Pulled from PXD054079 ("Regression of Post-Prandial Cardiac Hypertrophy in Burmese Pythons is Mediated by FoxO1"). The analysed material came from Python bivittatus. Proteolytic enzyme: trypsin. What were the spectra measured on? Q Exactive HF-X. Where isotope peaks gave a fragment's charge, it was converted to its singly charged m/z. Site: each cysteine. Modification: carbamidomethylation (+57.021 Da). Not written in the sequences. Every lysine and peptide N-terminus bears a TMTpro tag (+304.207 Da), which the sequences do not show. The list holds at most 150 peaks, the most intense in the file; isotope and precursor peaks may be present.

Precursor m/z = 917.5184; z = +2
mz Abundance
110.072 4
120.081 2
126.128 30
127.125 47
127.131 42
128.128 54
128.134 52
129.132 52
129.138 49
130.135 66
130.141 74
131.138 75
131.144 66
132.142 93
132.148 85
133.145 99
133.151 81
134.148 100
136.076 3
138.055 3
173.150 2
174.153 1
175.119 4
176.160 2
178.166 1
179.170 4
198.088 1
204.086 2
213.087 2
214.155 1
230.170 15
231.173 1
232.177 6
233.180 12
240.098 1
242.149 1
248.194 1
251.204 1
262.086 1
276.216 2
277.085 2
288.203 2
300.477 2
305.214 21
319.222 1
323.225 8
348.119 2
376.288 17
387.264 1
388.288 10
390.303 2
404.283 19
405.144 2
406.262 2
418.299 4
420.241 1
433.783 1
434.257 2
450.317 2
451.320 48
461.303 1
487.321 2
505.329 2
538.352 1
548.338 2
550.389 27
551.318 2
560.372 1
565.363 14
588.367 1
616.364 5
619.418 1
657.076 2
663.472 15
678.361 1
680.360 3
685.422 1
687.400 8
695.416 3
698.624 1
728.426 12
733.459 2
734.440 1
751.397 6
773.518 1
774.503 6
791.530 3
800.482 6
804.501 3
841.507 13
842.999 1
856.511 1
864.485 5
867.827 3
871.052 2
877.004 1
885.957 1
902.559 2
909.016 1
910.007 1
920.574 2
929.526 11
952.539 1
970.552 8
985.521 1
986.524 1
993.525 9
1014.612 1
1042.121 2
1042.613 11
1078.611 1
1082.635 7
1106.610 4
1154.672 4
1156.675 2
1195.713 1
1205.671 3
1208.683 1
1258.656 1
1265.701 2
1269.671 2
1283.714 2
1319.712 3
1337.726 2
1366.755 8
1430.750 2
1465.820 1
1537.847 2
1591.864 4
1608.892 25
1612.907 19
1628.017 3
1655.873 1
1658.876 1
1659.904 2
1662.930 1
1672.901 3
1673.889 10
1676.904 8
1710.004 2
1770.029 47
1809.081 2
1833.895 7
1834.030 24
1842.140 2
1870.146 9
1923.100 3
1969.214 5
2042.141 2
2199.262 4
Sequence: VM[Oxidation]EALELYNK
How sure: firm, 99%
Calculated monoisotopic mass: 1833.0203 Da | Matched intensity: 78% | Cleavages seen: 9 of 9 | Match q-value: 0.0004 | From protein: Signal transducing adapter molecule 2 (LOC103052978, A0A9F2KVP6) | Location: 149-158 | Protein's organism: Python bivittatus
Annotation: 126.128 [reporter], 127.125 [reporter], 127.131 [reporter], 128.128 [reporter], 128.134 [reporter], 129.132 [reporter], 129.138 [reporter], 130.135 [reporter], 130.141 [reporter], 131.138 [reporter], 131.144 [reporter], 132.142 [reporter], 132.148 [reporter], 133.145 [reporter], 133.151 [reporter], 134.148 [reporter], 136.076 [Imm-Y], 305.214 [cleaved tag], 376.288 [a1], 404.283 [b1], 451.320 [y1], 487.321 [b2-CH4SO], 548.338 [y2-NH3], 551.318 [b2], 565.363 [y2], 616.364 [b3-CH4SO], 680.360 [b3], 687.400 [b4-CH4SO], 728.426 [y3], 751.397 [b4], 800.482 [b5-CH4SO], 841.507 [y4], 864.485 [b5], 929.526 [b6-CH4SO], 952.539 [y5-H2O], 970.552 [y5], 993.525 [b6], 1042.613 [b7-CH4SO], 1078.611 [a7], 1106.610 [b7], 1154.672 [y7], 1205.671 [b8-CH4SO], 1265.701 [y8-H2O], 1269.671 [b8], 1283.714 [y8], 1319.712 [b9-CH4SO], 1366.755 [y9-CH4SO], 1430.750 [y9], 1834.030 [precursor]